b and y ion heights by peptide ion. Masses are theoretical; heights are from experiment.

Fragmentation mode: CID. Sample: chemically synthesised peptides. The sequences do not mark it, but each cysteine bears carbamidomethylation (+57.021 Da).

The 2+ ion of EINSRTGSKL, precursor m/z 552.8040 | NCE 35
243.134: 1999 [b2]
260.197: 1999 [y2]
357.177: 1999 [b3]
374.719: 1000 [y7++]
404.250: 1000 [y4]
431.741: 7001 [y8++]
487.257: 9999 [b9++]
488.283: 9999 [y9++]
505.298: 3000 [y5]
600.310: 3999 [b5]
661.399: 1999 [y6]
748.431: 3000 [y7]
758.379: 1999 [b7]
845.411: 5000 [b8]
862.474: 9999 [y8]
973.506: 1999 [b9]

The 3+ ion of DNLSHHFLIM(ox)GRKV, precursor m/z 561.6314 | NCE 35
230.077: 3394 [b2]
303.673: 536 [y5++]
343.161: 714 [b3]
360.215: 1786 [y6++]
416.757: 1071 [y7++]
426.193: 2678 [b7++]
430.193: 536 [b4]
459.304: 2500 [y4]
482.735: 5180 [b8++]
490.292: 1786 [y8++]
539.277: 2857 [b9++]
606.339: 4108 [y5]
612.795: 1428 [b10++]
627.350: 3214 [y10++]
670.866: 9999 [y11++]
704.311: 1428 [b6]
719.423: 3751 [y6]
727.408: 9285 [y12++]
783.404: 893 [b13++]
784.430: 714 [y13++]
832.507: 1250 [y7]
851.379: 1071 [b7]
964.464: 1071 [b8]
979.576: 536 [y8]
1077.548: 179 [b9]
1116.635: 357 [y9]

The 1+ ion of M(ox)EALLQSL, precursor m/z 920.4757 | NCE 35
277.085: 500 [b2]
347.193: 500 [y3]
348.122: 3100 [b3]
460.277: 900 [y4]
461.206: 3798 [b4]
573.361: 1300 [y5]
574.291: 7499 [b5]
644.398: 1200 [y6]
702.349: 9999 [b6]
773.440: 200 [y7]
789.381: 9301 [b7]

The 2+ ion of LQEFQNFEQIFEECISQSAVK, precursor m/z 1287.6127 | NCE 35
404.250: 900 [y4]
518.261: 400 [b4]
532.309: 600 [y5]
619.341: 4799 [y6]
646.320: 700 [b5]
649.308: 500 [y11++]
732.425: 1500 [y7]
760.362: 1100 [b6]
892.456: 6000 [y8]
907.431: 1700 [b7]
907.935: 1200 [y15++]
964.957: 100 [y16++]
1021.498: 6899 [y9]
1028.986: 200 [y17++]
1036.473: 2700 [b8]
1102.520: 1100 [y18++]
1150.541: 9701 [y10]
1164.532: 2099 [b9]
1167.041: 1400 [y19++]
1231.071: 200 [y20++]
1277.616: 800 [b10]
1297.609: 9999 [y11]
1410.693: 5698 [y12]
1424.684: 2199 [b11]
1538.752: 4699 [y13]
1553.727: 1500 [b12]
1667.795: 4899 [y14]
1682.770: 1899 [b13]
1814.863: 1999 [y15]
1842.800: 600 [b14]
1928.906: 2900 [y16]
1955.884: 1200 [b15]

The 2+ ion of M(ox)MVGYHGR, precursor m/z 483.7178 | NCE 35
175.119: 200 [y1]
232.140: 1100 [y2]
279.083: 2900 [b2]
344.680: 1200 [y6++]
369.199: 2099 [y3]
378.152: 4599 [b3]
410.200: 200 [y7++]
435.173: 400 [b4]
532.263: 1000 [y4]
589.284: 9999 [y5]
598.236: 500 [b5]
688.353: 6401 [y6]
735.295: 1000 [b6]
792.317: 200 [b7]
819.393: 500 [y7]

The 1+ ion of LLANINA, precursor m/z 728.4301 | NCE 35
227.175: 200 [b2]
298.213: 300 [b3]
317.182: 200 [y3]
412.255: 3200 [b4]
431.225: 700 [y4]
502.262: 1899 [y5]
525.340: 9999 [b5]
615.346: 300 [y6]
639.382: 3100 [b6]

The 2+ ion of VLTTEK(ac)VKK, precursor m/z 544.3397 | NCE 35
213.160: 1600 [b2]
275.208: 600 [y2]
314.207: 600 [b3]
374.276: 400 [y3]
387.740: 300 [y6++]
407.239: 300 [b7++]
438.263: 9398 [y7++]
494.806: 3899 [y8++]
673.424: 1300 [y5]
714.403: 500 [b6]
774.472: 3200 [y6]
813.472: 1200 [b7]
875.520: 9999 [y7]
941.567: 500 [b8]
988.604: 200 [y8]

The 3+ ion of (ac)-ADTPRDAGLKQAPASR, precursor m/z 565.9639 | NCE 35
215.624: 300 [y4++]
333.188: 100 [y3]
379.219: 700 [y7++]
430.241: 3000 [y4]
470.230: 300 [b9++]
499.791: 9999 [y10++]
501.278: 2600 [y5]
583.283: 100 [b5]
598.307: 1100 [b11++]
629.337: 3999 [y6]
633.826: 900 [b12++]
635.355: 100 [y12++]
683.881: 800 [y13++]
698.310: 4799 [b6]
734.405: 200 [y14++]
757.432: 300 [y7]
769.348: 200 [b7]
791.918: 400 [y15++]
826.369: 600 [b8]
939.453: 2400 [b9]
1067.548: 600 [b10]

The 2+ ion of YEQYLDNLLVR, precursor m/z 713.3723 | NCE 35
274.187: 3401 [y2]
293.113: 1800 [b2]
387.271: 3200 [y3]
421.172: 3000 [b3]
421.758: 500 [y7++]
500.355: 1400 [y4]
503.290: 200 [y8++]
567.319: 5000 [y9++]
584.235: 2199 [b4]
614.398: 3300 [y5]
631.841: 300 [y10++]
697.319: 3701 [b5]
729.425: 9999 [y6]
812.346: 1400 [b6]
842.509: 7997 [y7]
926.389: 400 [b7]
1005.573: 8398 [y8]
1039.473: 1300 [b8]
1133.631: 2900 [y9]
1152.557: 1700 [b9]
1251.626: 1100 [b10]

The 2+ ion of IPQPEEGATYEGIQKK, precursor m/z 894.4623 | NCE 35
275.208: 300 [y2]
339.203: 600 [b3]
403.266: 300 [y3]
483.766: 100 [y8++]
516.350: 400 [y4]
519.285: 200 [y9++]
547.796: 300 [y10++]
565.298: 300 [b5]
573.372: 1600 [y5]
612.317: 400 [y11++]
676.838: 300 [y12++]
694.341: 1000 [b6]
702.414: 600 [y6]
725.365: 6899 [y13++]
751.362: 400 [b7]
789.394: 1300 [y14++]
821.410: 500 [b15++]
822.399: 500 [b8]
837.920: 9999 [y15++]
865.478: 900 [y7]
923.447: 400 [b9]
966.525: 1500 [y8]
1037.563: 600 [y9]
1086.510: 600 [b10]
1094.584: 2600 [y10]
1215.553: 1500 [b11]
1223.627: 1200 [y11]
1272.574: 800 [b12]
1352.669: 200 [y12]
1385.658: 1100 [b13]
1449.722: 8900 [y13]
1513.717: 1000 [b14]
1577.781: 600 [y14]
1641.812: 600 [b15]

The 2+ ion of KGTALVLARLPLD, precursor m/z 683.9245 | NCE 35
247.129: 200 [y2]
285.684: 100 [b6++]
287.171: 300 [b3]
342.226: 200 [b7++]
342.706: 300 [y6++]
344.182: 2500 [y3]
358.208: 400 [b4]
377.745: 100 [b8++]
455.795: 1000 [b9++]
457.266: 1600 [y4]
471.293: 1700 [b5]
512.337: 1000 [b10++]
560.864: 1500 [b11++]
570.361: 3200 [b6]
591.366: 300 [y11++]
613.367: 3000 [y5]
617.406: 4799 [b12++]
619.877: 200 [y12++]
754.482: 1400 [b8]
797.488: 9999 [y7]
896.556: 8197 [y8]
910.583: 2199 [b9]
1009.640: 3000 [y9]
1023.667: 5097 [b10]
1080.678: 1200 [y10]
1181.725: 1000 [y11]
1238.747: 2900 [y12]

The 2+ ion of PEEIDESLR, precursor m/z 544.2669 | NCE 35
175.119: 300 [y1]
227.103: 2800 [b2]
288.203: 200 [y2]
356.145: 2700 [b3]
375.235: 1100 [y3]
469.229: 1600 [b4]
495.741: 200 [y8++]
504.278: 3701 [y4]
584.256: 1899 [b5]
619.305: 5200 [y5]
713.299: 300 [b6]
732.389: 4199 [y6]
800.331: 200 [b7]
861.431: 9999 [y7]
913.415: 100 [b8]
990.474: 2199 [y8]

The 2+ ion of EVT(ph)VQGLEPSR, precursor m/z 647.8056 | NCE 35
229.118: 200 [b2]
262.151: 700 [y2]
301.169: 200 [y5++]
329.680: 400 [y6++]
359.204: 9999 [y3]
393.709: 300 [y7++]
410.132: 5200 [b3]
443.243: 1200 [y8++]
488.246: 8798 [y4]
509.201: 1800 [b4]
533.750: 1200 [y9++]
583.284: 2199 [y10++]
601.330: 3200 [y5]
637.259: 1300 [b5]
658.352: 5600 [y6]
694.281: 500 [b6]
786.410: 4699 [y7]
807.365: 2900 [b7]
885.479: 6098 [y8]
936.407: 3100 [b8]
1033.460: 300 [b9]
1120.492: 300 [b10]
1165.561: 100 [y10]